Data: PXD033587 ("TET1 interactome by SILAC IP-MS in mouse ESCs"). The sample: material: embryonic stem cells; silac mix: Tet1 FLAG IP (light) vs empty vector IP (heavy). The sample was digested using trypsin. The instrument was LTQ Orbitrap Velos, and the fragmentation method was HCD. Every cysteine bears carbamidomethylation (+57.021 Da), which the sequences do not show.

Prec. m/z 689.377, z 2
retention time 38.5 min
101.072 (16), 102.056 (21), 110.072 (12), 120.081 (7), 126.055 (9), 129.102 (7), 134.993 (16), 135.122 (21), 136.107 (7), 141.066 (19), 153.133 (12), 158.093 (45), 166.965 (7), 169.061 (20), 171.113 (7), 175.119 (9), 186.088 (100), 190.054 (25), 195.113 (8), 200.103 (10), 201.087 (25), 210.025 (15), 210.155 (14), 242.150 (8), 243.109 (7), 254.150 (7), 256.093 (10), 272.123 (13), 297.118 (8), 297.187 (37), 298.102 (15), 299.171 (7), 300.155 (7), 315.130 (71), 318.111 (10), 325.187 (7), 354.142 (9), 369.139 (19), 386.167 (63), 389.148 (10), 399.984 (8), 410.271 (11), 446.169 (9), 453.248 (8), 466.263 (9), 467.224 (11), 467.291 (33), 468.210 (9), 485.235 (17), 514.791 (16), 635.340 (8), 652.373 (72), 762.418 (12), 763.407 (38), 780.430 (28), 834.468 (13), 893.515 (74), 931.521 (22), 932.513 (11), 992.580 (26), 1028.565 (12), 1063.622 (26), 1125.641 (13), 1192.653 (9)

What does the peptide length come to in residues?
Its length is 14 residues.

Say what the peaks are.
153.133 = y1 +K(+6.02) | 210.155 = y2 +G | 297.187 = y3 +S | 410.271 = y4 +L | 467.291 = y5 +G | 652.373 = y7 +GQ | 780.430 = y8 +Q | 893.515 = y9 +L | 992.580 = y10 +V | 1063.622 = y11 +A | 1192.653 = y12 +E | 186.088 = b2 +NA | 315.130 = b3 +E | 386.167 = b4 +A | 485.235 = b5 +V | 135.122 = y1-18 | 136.107 = y1-17 | 635.340 = y7-17 | 762.418 = y8-18 | 763.407 = y8-17 | 169.061 = b2-17 | 297.118 = b3-18 | 298.102 = b3-17 | 369.139 = b4-17 | 467.224 = b5-18 | 468.210 = b5-17 | 158.093 = a2 | 171.113 = int(AV) | 201.087 = int(AE) | 242.150 = int(LQ) | 243.109 = int(GQG) | 272.123 = int(AEA) | 299.171 = int(LQG) | 300.155 = int(EAV) | 101.072 = immonium Q | 102.056 = immonium E

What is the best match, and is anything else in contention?
  NAEAVLQGQGLSGK(+6.02) (prob. 99%)

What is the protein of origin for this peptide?
Protein flightless-1 homolog (Flii, Q9JJ28), residues 849 to 862.

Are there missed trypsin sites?
No, none.

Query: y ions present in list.
y1, y2, y3, y4, y5, y7, y8, y9, y10, y11 and y12.

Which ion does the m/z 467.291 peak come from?
The ion y5 gives the peak at m/z 467.291; it corresponds to the last 5 residues (GLSGK), charge 1+.